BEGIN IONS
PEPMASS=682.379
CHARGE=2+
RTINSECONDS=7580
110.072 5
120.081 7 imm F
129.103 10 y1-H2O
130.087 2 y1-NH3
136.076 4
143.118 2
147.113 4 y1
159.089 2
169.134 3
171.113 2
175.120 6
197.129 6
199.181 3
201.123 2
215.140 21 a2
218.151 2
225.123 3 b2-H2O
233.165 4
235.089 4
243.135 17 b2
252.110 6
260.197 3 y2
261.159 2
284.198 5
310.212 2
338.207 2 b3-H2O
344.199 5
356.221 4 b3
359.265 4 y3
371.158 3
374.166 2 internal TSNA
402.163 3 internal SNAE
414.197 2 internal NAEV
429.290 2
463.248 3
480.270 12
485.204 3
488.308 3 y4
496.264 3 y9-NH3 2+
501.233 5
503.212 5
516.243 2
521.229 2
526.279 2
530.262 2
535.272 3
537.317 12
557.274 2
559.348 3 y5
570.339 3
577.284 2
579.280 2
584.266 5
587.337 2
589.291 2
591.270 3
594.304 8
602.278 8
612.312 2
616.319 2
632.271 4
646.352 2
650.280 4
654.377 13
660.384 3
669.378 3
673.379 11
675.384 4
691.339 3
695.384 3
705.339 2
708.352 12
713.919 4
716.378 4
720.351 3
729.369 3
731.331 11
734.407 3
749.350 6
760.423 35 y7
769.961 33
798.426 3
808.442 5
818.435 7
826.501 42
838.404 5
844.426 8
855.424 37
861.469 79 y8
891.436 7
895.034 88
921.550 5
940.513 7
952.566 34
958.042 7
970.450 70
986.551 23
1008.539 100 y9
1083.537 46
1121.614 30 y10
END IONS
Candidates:
#1 ELIFTSNAEVIK (99%)
PTMs: none; Matched intensity: 33%; From protein: Myosin-A (O00934); Taxon: Toxoplasma gondii; Measured neutral mass: 1362.743 Da

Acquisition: The study's record names Homo sapiens and Toxoplasma gondii RH. Recorded for this sample: strain: RH AP2XII-1 mAID / AP2XI-2 mAID; material: infected human foreskin fibroblast cells; genotype: AP2XII-1 and AP2XI-2 conditional double knockdown (auxin-inducible degron); treatment: indole-3-acetic acid (AP2 depletion); time: 48 h; medium: DMEM with 10% fetal bovine serum. Proteins were subjected to digestion with trypsin. The spectra were recorded on Q Exactive HF.